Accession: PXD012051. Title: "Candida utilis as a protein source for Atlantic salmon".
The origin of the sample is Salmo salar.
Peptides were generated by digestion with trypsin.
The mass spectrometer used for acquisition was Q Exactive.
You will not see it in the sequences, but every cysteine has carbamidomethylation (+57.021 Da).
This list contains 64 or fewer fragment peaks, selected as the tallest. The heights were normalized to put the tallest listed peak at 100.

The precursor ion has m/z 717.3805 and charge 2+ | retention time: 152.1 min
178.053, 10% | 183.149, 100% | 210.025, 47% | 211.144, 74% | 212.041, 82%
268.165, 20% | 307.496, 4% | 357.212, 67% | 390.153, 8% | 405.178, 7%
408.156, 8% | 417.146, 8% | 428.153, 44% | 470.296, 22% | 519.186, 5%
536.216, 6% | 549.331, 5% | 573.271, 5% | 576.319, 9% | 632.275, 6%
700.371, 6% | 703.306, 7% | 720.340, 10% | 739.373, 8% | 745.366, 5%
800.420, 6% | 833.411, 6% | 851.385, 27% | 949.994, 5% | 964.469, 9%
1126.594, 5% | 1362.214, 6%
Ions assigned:
357.212  y4
470.296  y5 +L
573.271  b5
720.340  b6 +F
851.385  b7 +M
964.469  b8 +I
703.306  b6-NH3
268.165  int(PIG)
405.178  int(QEF)
408.156  int(EFM)
536.216  int(MQEF)
Candidate: LAMQEFMILPIGA - 90%
Modified residues: none
Theoretical neutral mass: 1432.7458 Da
Intensity explained: 29%
Backbone bonds with an ion: 5 of 12
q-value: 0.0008
Residues the ladder does not order: L1-E5, P10-A13